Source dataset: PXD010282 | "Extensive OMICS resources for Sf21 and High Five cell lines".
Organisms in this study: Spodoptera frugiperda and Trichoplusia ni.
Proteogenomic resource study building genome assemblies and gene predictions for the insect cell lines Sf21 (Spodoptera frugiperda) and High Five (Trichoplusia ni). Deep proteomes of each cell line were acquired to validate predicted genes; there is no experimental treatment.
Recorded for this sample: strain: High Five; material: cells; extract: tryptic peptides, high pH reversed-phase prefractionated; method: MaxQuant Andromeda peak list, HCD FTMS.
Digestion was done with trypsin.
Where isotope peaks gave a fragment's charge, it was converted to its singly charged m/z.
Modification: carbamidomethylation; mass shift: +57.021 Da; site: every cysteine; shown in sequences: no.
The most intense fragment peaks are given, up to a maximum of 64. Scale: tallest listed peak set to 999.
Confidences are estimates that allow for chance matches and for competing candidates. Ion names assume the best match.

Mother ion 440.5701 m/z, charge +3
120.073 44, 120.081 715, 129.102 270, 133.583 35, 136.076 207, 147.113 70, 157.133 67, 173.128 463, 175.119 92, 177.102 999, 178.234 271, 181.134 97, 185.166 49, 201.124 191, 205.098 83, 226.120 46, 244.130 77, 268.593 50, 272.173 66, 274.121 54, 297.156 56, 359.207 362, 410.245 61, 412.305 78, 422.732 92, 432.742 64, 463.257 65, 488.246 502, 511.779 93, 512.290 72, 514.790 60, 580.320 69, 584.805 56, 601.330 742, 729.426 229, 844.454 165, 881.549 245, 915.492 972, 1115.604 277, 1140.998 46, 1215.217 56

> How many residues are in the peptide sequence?
It has 12 residues.

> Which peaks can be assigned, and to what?
imm F at 120.08; int. SL-CO at 173.13; y1+ at 175.12; a2+ at 177.10; int. SL at 201.12; b2+ at 205.10; int. DK at 244.13; y2+ at 272.17; b3-H2O+ at 274.12; y3+ at 359.21; y7++ at 422.73; y4+ at 488.25; y9++ at 514.79; y5+ at 601.33; y6+ at 729.43; y7+ at 844.45; y8+ at 915.49; y10+ at 1115.60

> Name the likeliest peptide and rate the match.
GFSLADKLESPR
Certainty: 0.99

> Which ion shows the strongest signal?
The ion observed at m/z 177.102 is a2+. It represents the first 2 residues (GF), charge 1+, minus CO.

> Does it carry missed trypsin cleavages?
Yes; the enzyme missed 1, after K7.

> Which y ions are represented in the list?
y1, y2, y3, y4, y5, y6, y7, y8, y9 and y10.